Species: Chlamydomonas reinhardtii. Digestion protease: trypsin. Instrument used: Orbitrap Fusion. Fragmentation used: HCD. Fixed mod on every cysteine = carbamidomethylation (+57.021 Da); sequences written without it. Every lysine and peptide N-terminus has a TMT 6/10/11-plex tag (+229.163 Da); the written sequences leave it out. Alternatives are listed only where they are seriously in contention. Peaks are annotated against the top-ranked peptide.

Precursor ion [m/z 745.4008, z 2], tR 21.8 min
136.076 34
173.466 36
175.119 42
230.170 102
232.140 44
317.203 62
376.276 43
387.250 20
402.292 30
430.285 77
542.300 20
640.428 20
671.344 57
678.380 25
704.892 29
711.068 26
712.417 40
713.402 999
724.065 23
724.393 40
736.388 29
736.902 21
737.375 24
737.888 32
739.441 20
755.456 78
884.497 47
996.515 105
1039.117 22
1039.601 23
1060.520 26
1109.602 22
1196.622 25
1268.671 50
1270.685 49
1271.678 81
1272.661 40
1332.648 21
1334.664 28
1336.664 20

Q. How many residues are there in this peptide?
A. It has 11 residues.

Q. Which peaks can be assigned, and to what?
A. {"175.12": "y1", "1060.52": "y9", "317.20": "b1", "430.29": "b2", "640.43": "b4", "755.46": "b5", "884.50": "b6", "996.52": "y9-CH4SO", "1109.60": "y10-CH4SO", "402.29": "a2", "713.40": "precursor-CH4SO++", "736.39": "precursor-H2O++", "736.90": "precursor-NH3++", "230.17": "whole tag"}

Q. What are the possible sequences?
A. SLPLDEINGM[Oxidation]R
Certainty: 99%